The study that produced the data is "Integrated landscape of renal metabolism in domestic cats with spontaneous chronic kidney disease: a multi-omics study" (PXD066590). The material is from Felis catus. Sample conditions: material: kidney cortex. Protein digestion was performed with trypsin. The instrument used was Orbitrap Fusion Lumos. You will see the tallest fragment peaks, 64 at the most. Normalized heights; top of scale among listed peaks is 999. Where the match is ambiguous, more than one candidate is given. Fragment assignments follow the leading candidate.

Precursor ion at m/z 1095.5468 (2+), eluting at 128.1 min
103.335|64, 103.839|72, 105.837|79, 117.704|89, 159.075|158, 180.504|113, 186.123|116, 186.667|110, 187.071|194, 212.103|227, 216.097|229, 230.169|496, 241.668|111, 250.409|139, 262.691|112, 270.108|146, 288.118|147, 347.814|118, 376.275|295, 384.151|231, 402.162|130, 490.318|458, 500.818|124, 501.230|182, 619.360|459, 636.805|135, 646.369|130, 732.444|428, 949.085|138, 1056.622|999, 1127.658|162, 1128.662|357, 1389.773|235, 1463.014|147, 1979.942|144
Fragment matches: y1 +K[+229.1629] = 376.275; y2 +N = 490.318; y3 +E = 619.360; y4 +L = 732.444; y7 +PNI = 1056.622; y8 +A = 1127.658; b2 +DA = 187.071; b3 +T = 288.118; b4 +N = 402.162; b5 +V = 501.230; b3-H2O = 270.108; b4-H2O = 384.151; a2 = 159.075; internal PN = 212.103; internal TN = 216.097; tag ion = 230.169
Putative peptide: DATNVGDEGGFAPNILENK[+229.1629]
Assignment confidence: very high
Mods: a TMT 6/10/11-plex tag on K19 | Molecular formula: C91[13C]4H149N24[15N]O34 | Calculated monoisotopic mass: 2189.0803 Da | Error: -0.6 ppm | Bond coverage: 10 of 18 | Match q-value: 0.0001 | Precursor neutral mass: 2189.079 Da | Residues whose order the peaks leave open: D1-A2, G6-F11, P13-I15